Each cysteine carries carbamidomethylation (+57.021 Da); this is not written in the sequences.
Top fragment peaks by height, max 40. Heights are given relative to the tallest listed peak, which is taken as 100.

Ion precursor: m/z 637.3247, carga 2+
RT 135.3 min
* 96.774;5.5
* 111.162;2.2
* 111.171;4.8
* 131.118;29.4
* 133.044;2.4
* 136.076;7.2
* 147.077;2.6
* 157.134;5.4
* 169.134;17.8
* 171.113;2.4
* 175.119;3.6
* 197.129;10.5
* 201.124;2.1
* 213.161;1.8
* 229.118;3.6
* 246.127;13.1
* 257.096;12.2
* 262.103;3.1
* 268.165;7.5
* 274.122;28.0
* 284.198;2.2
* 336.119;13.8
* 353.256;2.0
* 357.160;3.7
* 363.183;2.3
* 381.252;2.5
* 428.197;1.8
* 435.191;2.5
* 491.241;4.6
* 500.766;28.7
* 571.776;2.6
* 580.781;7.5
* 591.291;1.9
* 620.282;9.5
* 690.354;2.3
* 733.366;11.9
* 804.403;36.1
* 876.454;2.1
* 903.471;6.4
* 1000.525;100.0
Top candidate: ICPVAIEQGMR, probability 99%
PTMs: only the fixed ones
Elemental formula: C53H92N16O16S2
Calculated monoisotopic mass: 1272.6319 Da
Intensity explained: 74%
Cleavages seen: 9 of 10
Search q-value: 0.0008
Cleavage: one end was not made by the enzyme
Order not fixed by the main ion series: G9-M10
Identified fragments:
Imm-C(cam) 133.044
int. PV-28 169.134
int. VA 171.113
y1 175.119
int. PV 197.129
a2 246.127
int. PVA 268.165
b2 274.122
int. VAI 284.198
int. CPV 357.160
y3 363.183
int. PVAI 381.252
int. CPVA 428.197
y4 491.241
y9^2 500.766
y10-18^2 571.776
y10^2 580.781
y5 620.282
y6 733.366
y7 804.403
y8 903.471
y9 1000.525

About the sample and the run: The peptides result from digestion with trypsin. Instrument: Q Exactive (fragmentation by HCD).